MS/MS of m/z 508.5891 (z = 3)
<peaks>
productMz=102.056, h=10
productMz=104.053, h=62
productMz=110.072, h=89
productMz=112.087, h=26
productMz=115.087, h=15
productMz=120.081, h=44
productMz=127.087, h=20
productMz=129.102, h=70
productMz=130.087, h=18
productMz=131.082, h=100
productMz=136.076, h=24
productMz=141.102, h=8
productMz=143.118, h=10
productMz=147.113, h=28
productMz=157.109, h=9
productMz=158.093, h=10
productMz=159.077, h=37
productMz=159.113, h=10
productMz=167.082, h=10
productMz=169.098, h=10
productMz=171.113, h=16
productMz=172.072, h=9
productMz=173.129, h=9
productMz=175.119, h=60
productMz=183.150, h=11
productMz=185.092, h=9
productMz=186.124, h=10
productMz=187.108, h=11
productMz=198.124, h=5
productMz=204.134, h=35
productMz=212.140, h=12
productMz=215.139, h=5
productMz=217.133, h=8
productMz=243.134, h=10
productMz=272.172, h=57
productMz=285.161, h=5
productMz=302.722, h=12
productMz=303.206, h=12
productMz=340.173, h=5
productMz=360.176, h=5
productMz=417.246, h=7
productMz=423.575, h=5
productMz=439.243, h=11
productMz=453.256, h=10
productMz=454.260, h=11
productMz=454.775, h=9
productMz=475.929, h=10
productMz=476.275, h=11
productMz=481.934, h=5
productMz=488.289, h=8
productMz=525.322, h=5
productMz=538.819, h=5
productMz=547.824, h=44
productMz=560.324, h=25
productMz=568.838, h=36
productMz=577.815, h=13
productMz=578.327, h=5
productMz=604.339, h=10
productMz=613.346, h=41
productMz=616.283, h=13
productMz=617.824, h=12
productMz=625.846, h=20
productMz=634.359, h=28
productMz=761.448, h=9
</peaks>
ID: SAMSVSRPLRS(ph)PR
Confidence: secure
Next best: n/a
Modifications: phosphorylation on S11
Calculated mass: 1522.7439 Da
Precursor mass error: +1.0 ppm
From protein: Cell cycle inhibitor Nif1 (NCU08606, V5IRB8)
Protein positions: 28-40
Species: Neurospora crassa
Observed mass: 1522.745 Da
Order taken from the database: S1-A2, S4-R7, P8-S11
Assignments:
131.082 a2+
104.053 imm. M
175.119 y1+
272.172 y2+
159.077 b2+
568.838 y10-H3PO4++
634.359 y11-H3PO4++
112.087 imm. R-NH3
617.824 y10++
158.093 y1-NH3+
475.929 precursor-H3PO4+++
157.109 y1-H2O+
525.322 y9-H3PO4++
360.176 b7++

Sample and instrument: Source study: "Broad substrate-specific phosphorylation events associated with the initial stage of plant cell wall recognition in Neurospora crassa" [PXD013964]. This sample is of Neurospora crassa origin. Conditions of this sample: strain: FGSC 2489; genotype: wild type; medium: Vogel's salts, pre-grown on 2% sucrose; treatment: D-glucose; dose: 2 mM; time: 2 minute; extract: IMAC phosphopeptide enrichment. Digest: trypsin. Mass spectrometer used: Q Exactive.